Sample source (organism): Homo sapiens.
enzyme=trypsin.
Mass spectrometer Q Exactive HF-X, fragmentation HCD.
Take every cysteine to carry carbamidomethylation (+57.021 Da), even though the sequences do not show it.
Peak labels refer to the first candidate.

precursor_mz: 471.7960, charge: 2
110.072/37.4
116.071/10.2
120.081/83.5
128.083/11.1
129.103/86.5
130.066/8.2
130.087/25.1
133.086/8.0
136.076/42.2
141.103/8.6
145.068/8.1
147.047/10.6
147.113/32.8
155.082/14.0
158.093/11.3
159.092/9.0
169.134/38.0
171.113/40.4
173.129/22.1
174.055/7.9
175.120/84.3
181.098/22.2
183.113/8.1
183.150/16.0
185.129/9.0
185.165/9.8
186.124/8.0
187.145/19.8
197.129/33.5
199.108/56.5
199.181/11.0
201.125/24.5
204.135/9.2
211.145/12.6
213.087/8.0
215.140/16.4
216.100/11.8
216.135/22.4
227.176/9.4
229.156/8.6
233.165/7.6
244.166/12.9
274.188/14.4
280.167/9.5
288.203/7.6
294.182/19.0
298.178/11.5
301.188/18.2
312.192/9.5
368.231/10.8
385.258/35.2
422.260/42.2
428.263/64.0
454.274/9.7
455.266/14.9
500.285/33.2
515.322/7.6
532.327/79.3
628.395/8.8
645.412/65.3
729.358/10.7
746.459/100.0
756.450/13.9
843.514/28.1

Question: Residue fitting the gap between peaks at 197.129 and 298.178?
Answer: They sit 101.049 apart, and that matches threonine (T) (residue mass 101.048).

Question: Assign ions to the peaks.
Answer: [(746.459, "y6"), (175.120, "y1"), (120.081, "F immonium"), (532.327, "y4"), (645.412, "y5"), (199.108, "internal PT"), (422.260, "y7²⁺"), (171.113, "internal PT-CO"), (169.134, "a2"), (385.258, "y3"), (197.129, "b2"), (843.514, "y7"), (181.098, "internal PT-H2O"), (187.145, "internal TI-CO"), (294.182, "internal PTI-H2O"), (215.140, "internal TI"), (183.150, "internal PL-CO"), (211.145, "internal PL"), (298.178, "b3"), (158.093, "y1-NH3"), (368.231, "y3-NH3"), (280.167, "b3-H2O"), (312.192, "internal PTI"), (288.203, "y2")]

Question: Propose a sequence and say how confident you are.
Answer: VPTIFPLR
Match probability: 99%
Alternative assignments: none in contention

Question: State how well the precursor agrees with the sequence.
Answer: The m/z calculates to 471.7922, so the error is +8.1 ppm.